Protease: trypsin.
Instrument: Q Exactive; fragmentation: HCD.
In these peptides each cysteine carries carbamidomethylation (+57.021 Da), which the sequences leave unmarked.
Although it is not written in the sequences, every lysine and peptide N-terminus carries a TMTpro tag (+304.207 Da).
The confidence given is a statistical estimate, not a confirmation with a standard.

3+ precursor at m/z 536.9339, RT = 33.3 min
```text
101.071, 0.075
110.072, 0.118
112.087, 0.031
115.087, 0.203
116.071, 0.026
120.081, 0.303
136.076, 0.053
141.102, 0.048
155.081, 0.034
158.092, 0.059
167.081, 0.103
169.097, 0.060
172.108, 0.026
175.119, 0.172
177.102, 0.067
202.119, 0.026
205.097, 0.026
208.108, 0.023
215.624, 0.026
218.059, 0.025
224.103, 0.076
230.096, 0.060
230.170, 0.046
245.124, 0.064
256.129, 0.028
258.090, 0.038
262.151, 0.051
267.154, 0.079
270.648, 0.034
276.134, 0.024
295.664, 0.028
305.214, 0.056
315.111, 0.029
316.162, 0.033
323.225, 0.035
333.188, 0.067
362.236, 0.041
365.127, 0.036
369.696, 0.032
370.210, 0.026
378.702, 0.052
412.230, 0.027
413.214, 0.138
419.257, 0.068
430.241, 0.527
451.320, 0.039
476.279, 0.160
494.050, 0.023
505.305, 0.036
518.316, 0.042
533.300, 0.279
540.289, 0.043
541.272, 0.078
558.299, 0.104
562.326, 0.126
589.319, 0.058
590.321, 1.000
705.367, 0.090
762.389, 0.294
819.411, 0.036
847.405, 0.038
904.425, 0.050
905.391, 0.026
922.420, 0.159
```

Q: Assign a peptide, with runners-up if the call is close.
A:
1) GGGGGPCGFQPASR (99%)

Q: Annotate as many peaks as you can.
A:
  101.071 Q immonium
  112.087 R-NH3 immonium
  120.081 F immonium
  141.102 PA-CO internal
  155.081 GP internal
  158.092 y1-NH3
  169.097 PA internal
  175.119 y1
  177.102 GF-CO internal
  205.097 GF internal
  215.624 y4^2
  218.059 CG internal
  230.096 PC-CO internal
  245.124 y2-NH3
  256.129 PAS internal
  258.090 PC internal
  262.151 y2
  270.648 y5-H2O^2
  276.134 FQ internal
  305.214 whole tag
  315.111 GPC internal
  316.162 y3-NH3
  333.188 y3
  362.236 b1
  365.127 CGF internal
  412.230 y4-H2O
  413.214 y4-NH3
  419.257 b2
  430.241 y4
  476.279 b3
  505.305 a4
  533.300 b4
  540.289 y5-H2O
  541.272 y5-NH3
  558.299 y5
  562.326 a5
  590.321 b5
  705.367 y6
  762.389 y7
  819.411 a7
  847.405 b7
  904.425 b8
  905.391 y8-NH3
  922.420 y8

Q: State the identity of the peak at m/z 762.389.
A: The ion at m/z 762.389 is y7, corresponding to the last 7 residues (GFQPASR), charge 1+.

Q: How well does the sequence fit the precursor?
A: The theoretical m/z is 536.9339, which gives an error of 0.0 ppm.